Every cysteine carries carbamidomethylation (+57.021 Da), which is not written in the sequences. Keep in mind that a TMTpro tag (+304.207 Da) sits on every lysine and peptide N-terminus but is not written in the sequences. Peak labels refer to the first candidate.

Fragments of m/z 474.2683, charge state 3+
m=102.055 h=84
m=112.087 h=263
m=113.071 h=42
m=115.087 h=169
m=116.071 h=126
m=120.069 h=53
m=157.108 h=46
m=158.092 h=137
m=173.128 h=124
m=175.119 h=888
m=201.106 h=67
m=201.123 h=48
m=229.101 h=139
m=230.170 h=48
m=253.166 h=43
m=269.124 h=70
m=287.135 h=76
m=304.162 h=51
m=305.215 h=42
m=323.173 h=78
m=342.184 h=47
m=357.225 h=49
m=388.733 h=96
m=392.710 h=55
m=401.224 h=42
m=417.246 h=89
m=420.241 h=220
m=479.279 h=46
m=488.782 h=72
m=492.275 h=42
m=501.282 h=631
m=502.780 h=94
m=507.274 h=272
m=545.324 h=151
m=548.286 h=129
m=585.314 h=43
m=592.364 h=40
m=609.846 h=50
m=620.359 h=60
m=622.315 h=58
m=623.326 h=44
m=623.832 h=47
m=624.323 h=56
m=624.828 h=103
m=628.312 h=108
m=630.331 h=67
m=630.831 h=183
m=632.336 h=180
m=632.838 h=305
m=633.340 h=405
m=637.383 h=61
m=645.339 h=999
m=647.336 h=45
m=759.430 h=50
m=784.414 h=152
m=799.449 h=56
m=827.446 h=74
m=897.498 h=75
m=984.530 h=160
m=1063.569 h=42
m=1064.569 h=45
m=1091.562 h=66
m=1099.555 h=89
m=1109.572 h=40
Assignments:
m/z 175.119: y1
m/z 304.162: y2
m/z 417.246: y3
m/z 548.286: y4
m/z 645.339: y5
m/z 323.173: y5 2+
m/z 401.224: y6 2+
m/z 501.282: y8 2+
m/z 420.241: b1
m/z 507.274: b2
m/z 620.359: b3
m/z 388.733: b4 2+
m/z 502.780: b6 2+
m/z 157.108: y1-H2O
m/z 158.092: y1-NH3
m/z 287.135: y2-NH3
m/z 628.312: y5-NH3
m/z 784.414: y6-NH3
m/z 392.710: y6-NH3 2+
m/z 897.498: y7-NH3
m/z 984.530: y8-NH3
m/z 492.275: y8-H2O 2+
m/z 759.430: b4-NH3
m/z 479.279: a2
m/z 592.364: a3
m/z 173.128: int. SL-CO
m/z 201.106: int. PM-CO
m/z 201.123: int. SL
m/z 229.101: int. PM
m/z 342.184: int. PMI
m/z 357.225: int. SLR
m/z 102.055: immonium E
m/z 112.087: immonium R-NH3
m/z 305.215: cleaved tag
Candidate peptides:
1) DSLRPMIER 99%
Mods: only the fixed ones | Calculated monoisotopic mass: 1419.7829 Da | Share of listed intensity explained: 66% | Bonds covered: 8 of 8 | Protein match: Dedicator of cytokinesis protein 8 (Dock8, Q8C147) | Residues: 2056-2064 | Protein's organism: Mus musculus

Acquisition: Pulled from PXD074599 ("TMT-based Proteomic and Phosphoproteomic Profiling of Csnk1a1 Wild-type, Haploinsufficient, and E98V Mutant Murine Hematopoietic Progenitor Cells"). Species: Mus musculus. Sample conditions: material: hematopoietic progenitor cells; extract: total proteome; mixed genotypes: Csnk1a1 wild type, heterozygous floxed, haploinsufficient, E98V mutant; fraction: 28. Proteolytic enzyme: trypsin. The spectra come from Orbitrap Exploris 480, and fragmentation was by HCD.